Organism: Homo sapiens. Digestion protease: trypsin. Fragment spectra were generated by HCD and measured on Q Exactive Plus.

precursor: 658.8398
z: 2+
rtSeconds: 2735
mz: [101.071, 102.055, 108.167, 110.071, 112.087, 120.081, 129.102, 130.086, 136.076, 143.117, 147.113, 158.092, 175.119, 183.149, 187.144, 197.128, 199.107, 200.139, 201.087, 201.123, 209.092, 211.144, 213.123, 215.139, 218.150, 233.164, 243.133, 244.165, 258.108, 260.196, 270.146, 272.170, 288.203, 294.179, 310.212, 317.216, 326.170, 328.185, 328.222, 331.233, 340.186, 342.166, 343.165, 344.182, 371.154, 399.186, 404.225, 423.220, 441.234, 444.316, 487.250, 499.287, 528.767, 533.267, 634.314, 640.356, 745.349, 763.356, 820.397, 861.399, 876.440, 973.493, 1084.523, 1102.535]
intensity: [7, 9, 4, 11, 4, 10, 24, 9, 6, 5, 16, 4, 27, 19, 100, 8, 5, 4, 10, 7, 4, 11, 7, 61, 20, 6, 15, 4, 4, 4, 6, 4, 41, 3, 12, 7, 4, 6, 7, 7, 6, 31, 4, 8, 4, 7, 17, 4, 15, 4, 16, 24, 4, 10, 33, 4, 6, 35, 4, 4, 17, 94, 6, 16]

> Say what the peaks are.
187.144 -> a2; 973.493 -> y9; 215.139 -> b2; 763.356 -> y7; 634.314 -> y6; 175.119 -> y1; 183.149 -> internal-PL-CO; 876.440 -> y8; 404.225 -> y4; 1102.535 -> y10; 487.250 -> y9++; 441.234 -> b4; 243.133 -> internal-LE; 211.144 -> internal-PL; 533.267 -> y5; 102.055 -> immonium E; 344.182 -> b3; 197.128 -> b2-H2O; 745.349 -> y7-H2O; 340.186 -> internal-LEP; 1084.523 -> y10-H2O; 112.087 -> immonium R-NH3; 326.170 -> b3-H2O; 158.092 -> y1-NH3; 258.108 -> internal-EGA; 423.220 -> b4-H2O

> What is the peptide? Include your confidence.
TLEPLETEGATR (confidence 99%)

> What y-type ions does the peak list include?
y1, y4, y5, y6, y7, y8, y9 and y10.